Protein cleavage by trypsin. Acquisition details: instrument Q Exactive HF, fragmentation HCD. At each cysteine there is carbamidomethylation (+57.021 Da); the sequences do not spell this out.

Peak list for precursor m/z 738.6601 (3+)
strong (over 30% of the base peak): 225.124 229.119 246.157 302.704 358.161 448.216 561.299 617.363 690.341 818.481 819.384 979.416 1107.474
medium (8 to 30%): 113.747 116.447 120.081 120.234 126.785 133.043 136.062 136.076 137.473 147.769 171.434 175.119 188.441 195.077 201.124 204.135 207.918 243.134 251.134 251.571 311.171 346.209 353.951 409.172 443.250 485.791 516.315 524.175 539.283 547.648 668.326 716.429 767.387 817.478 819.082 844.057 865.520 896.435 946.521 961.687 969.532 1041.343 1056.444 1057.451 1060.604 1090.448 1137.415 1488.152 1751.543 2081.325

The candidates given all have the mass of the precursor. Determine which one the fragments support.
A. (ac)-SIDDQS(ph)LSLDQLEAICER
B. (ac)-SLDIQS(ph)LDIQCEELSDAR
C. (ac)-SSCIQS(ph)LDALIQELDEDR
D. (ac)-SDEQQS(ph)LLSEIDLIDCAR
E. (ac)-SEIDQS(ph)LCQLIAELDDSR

Answer: B, (ac)-SLDIQS(ph)LDIQCEELSDAR. Matches among the b and y ions: 3 for A, 10 for B, 1 for C, 2 for D and 1 for E.

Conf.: 0.99
Peaks accounted for:
mz,ion
133.043,immonium C(cam)
175.119,y(1)
225.124,b(2)-H2O
243.134,b(2)
246.157,y(2)
358.161,b(3)
448.216,y(4)
524.175,int(DIQS(ph))
561.299,y(5)
668.326,b(6)-H3PO4
690.341,y(6)
819.384,y(7)
896.435,b(8)-H3PO4
979.416,y(8)
1090.448,y(9)-NH3
1107.474,y(9)